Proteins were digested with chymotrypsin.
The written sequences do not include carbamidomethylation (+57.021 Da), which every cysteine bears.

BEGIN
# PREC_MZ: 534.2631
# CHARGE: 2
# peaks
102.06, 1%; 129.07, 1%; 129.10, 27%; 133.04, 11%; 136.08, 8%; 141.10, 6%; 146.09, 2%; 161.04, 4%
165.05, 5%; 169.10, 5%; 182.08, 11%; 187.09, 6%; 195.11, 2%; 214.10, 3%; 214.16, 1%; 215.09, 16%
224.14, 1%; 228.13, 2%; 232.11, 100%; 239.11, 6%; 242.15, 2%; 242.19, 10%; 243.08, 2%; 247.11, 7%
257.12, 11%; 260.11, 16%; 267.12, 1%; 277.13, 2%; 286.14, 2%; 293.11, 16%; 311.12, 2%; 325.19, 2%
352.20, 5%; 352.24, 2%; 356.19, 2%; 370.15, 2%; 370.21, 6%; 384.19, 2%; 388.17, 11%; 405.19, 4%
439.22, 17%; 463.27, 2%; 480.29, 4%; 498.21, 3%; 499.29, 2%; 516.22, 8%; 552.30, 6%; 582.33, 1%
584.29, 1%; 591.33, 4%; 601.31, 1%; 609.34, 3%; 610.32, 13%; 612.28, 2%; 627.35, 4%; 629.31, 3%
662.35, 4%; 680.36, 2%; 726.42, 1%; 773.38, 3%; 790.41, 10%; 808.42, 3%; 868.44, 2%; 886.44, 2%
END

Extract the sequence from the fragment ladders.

Precursor at m/z 534.2631 and 2+, hence neutral mass 1066.512 Da.

The y-ion series, read from the C-terminus, with a start of 19.018 (water plus a proton):
y1 182.08: +163.06 = Y
y2 311.12: +129.04 = E
y3 439.22: +128.10 = K
y4 552.30: +113.08 = L/I
y5 680.36: +128.06 = Q
y6 808.42: +128.06 = Q
The gap from the last y ion to the whole peptide (MH+) is 259.10, which corresponds to a gap that fits C(+57.02) + V, or M + Q (order open)

b ladder as read from the N-terminus, with a proton (1.007) as the base:
b2 260.11: +259.10 = a gap that fits C(+57.02) + V, or M + Q (order open)
b3 388.17: +128.06 = Q
b4 516.22: +128.05 = Q
b5 629.31: +113.09 = L/I
b7 886.44: +257.13 = a gap that fits A + W, or E + K, or R + T (order open)
Whole peptide (MH+, less water) minus the last b ion: 163.07 = Y

That gives <gap 259.10>QQLKEY; these steps do not settle the rest. Any L could be I.

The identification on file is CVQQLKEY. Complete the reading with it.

C[Carbamidomethyl]V weighs 259.099, for the gap of 259.10.
Whole peptide: calculated 1066.512 Da, measured 1066.512.

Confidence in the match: 99%
Fragment ions: a2 = 232.11 | y3 = 439.22 | b2 = 260.11 | y2-H2O = 293.11 | y1 = 182.08 | internal QQ = 257.12 | b3 = 388.17 | a1 = 133.04 | y6-H2O = 790.41 | internal LK = 242.19 | Y immonium = 136.08 | b4 = 516.22 | y4 = 552.30 | internal QQL = 370.21 | y5-H2O = 662.35 | b5 = 629.31 | y6 = 808.42 | b4-H2O = 498.21 | internal QLKE = 499.29 | internal VQQ = 356.19 | y5 = 680.36 | b7 = 886.44 | internal QL = 242.15 | internal VQ = 228.13 | b3-H2O = 370.15 | b7-H2O = 868.44 | y2 = 311.12 | b5-NH3 = 612.28 | internal QL-CO = 214.16 | a5 = 601.31 | E immonium = 102.06